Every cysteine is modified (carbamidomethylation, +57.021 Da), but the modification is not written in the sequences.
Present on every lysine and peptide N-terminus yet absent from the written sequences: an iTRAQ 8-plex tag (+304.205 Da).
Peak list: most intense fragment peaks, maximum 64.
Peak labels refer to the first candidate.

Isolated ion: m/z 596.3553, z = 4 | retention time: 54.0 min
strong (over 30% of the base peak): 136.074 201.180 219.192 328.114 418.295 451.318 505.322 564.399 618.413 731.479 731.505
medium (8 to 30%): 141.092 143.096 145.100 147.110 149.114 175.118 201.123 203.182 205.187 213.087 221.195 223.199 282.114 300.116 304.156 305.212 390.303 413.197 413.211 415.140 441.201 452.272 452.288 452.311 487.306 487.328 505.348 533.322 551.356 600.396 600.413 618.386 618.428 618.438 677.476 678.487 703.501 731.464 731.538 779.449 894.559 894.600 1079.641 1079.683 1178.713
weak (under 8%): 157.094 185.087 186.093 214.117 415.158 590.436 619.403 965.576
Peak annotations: {"136.074": "immonium Y", "201.123": "internal SL", "213.087": "internal PD", "214.117": "internal NV", "305.212": "cleaved tag", "328.114": "internal PDD", "390.303": "a1", "418.295": "b1", "441.201": "internal PDDI", "451.318": "y1", "487.328": "b2-H2O", "505.322": "b2", "564.399": "y2", "600.396": "b3-H2O", "618.413": "b3", "677.476": "y3", "703.501": "a4", "731.505": "b4", "894.559": "b5", "1079.641": "b7", "1178.713": "b8"}
Peptide candidates: {"ISLLYANVSPDDILLK": "99%"}
Modifications: only the fixed ones | Molecular formula: C96[13C]14H184N24[15N]2O31 | Mass error: -4.6 ppm | Cleavages seen: 10 of 15 | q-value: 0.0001 | From protein: NADH-cytochrome b5 reductase (Ahy_B10g100658, A0A444WXE2) | Protein positions: 227-242 | Measured neutral mass: 2381.392 Da

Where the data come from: Origin (species): Arachis hypogaea. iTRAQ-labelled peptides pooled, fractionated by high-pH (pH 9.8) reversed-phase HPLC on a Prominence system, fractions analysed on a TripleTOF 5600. Recorded for this sample: run type: fraction series; material: shell; extract: high-pH reversed-phase peptide fraction; itraq channels: mixed treatment conditions. For digestion, trypsin was used. Tandem mass spectra were obtained on TripleTOF 5600.